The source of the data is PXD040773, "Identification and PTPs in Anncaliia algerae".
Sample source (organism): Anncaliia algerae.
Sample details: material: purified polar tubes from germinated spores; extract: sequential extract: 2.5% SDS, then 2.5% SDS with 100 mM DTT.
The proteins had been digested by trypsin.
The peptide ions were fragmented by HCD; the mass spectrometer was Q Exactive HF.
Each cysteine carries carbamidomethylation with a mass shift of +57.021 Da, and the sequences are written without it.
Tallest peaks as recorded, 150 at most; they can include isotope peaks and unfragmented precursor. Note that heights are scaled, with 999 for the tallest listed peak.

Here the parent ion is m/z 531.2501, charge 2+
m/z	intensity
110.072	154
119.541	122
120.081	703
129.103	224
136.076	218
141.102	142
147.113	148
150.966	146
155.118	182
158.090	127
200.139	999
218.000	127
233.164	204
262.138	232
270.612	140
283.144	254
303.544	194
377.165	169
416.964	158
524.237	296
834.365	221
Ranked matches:
- NIYFFDDK (confidence 0.99)
Calculated mass: 1060.4866 Da
Explained intensity: 62%
Cleavages seen: 5 of 7
From protein: Pyrimidine 5'-nucleotidase (H312_01972, A0A059F0I0)
Measured neutral mass: 1060.486 Da
Fragment annotation:
- imm F, 120.08
- y1-H2O, 129.10
- imm Y, 136.08
- y1, 147.11
- a2, 200.14
- y2, 262.14
- y3, 377.17
- y4, 524.24
- y6, 834.37